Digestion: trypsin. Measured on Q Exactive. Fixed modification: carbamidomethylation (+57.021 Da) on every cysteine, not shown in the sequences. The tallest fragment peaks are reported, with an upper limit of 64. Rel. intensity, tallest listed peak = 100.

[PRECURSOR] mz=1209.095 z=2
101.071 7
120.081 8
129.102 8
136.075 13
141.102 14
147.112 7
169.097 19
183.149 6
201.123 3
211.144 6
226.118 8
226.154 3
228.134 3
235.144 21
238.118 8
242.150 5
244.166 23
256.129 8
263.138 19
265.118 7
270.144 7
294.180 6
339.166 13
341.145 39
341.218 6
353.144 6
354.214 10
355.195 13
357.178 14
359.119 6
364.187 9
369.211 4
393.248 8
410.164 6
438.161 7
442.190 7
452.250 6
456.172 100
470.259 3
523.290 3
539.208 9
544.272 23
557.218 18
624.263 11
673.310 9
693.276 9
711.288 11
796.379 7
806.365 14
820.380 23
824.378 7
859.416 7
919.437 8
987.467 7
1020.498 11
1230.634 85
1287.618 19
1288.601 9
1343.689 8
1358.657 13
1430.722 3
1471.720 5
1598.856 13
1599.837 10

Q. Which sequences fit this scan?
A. VYTPAGDDPASIPITVFEGDQPK - 0.99

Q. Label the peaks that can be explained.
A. immonium Q 101.071, immonium F 120.081, y1-H2O 129.102, immonium Y 136.075, y1 147.112, int. PAG 226.118, y2-H2O 226.154, a2 235.144, int. PAS-H2O 238.118, y2 244.166, int. PAS 256.129, b2 263.138, int. TPA 270.144, int. DQP 341.145, y3-H2O 354.214, y3-NH3 355.195, int. AGDD 359.119, b3 364.187, int. PASI 369.211, int. PAGDD 456.172, y5 544.272, y6 673.310, y7 820.380, y8 919.437, y9 1020.498, y11 1230.634, y15 1598.856